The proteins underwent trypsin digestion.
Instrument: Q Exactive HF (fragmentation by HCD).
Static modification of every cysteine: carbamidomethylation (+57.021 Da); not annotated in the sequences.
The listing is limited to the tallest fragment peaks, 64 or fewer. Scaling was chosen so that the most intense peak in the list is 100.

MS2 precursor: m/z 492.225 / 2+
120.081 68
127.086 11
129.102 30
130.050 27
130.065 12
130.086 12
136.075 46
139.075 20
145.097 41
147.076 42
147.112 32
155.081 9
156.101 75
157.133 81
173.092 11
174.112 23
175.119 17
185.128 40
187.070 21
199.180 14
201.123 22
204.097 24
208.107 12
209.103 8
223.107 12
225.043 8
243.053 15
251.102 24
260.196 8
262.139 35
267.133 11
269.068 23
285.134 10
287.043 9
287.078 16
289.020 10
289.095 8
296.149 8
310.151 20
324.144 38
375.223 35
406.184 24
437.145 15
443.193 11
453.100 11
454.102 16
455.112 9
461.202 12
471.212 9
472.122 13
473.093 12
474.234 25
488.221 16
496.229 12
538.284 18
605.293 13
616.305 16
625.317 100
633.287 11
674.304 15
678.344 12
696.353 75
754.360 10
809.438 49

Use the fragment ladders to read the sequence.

For precursor m/z 492.225 and charge 2+: neutral mass 982.435 Da.

y series read C-terminus first; origin at water plus a proton (19.018):
y1 147.076: +128.058 = Q
y2 204.097: +57.021 = G
y4 488.221: +284.124 = a gap that may be F + H (this step gives no order)
y5 674.304: +186.083 = W
Step from the final y ion to the whole peptide (MH+): 309.14 = a gap of unknown composition

b series from the N-terminal end, starting value H+ (1.007):
b2 173.092: +172.085 = a gap that may be A + T (this step gives no order)
b3 310.151: +137.059 = H
b4 496.229: +186.078 = W
b5 633.287: +137.058 = H
From the last b ion to the whole peptide (MH+ - H2O): 332.15 = a gap of unknown composition

Between the cleavages of b 633.287 and y 204.097, by the precursor mass: 147.07 = F

These singly charged ions give only part of the sequence: [172.085]HWHFGQ.

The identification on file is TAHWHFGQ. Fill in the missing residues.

Gap 172.085 -> TA (172.085)
Peptide mass: 982.441 Da (calculated).

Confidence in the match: confident, 99%
Labelled peaks: 120.081: Imm-F, 147.076: y1, 145.097: a2, 130.050: y1-NH3, 406.184: y6(2+), 204.097: y2, 187.070: y2-NH3, 310.151: b3, 488.221: y4, 674.304: y5, 605.293: a5, 461.202: internal-HWH, 496.229: b4, 633.287: b5, 173.092: b2, 471.212: internal-WHF, 155.081: b2-H2O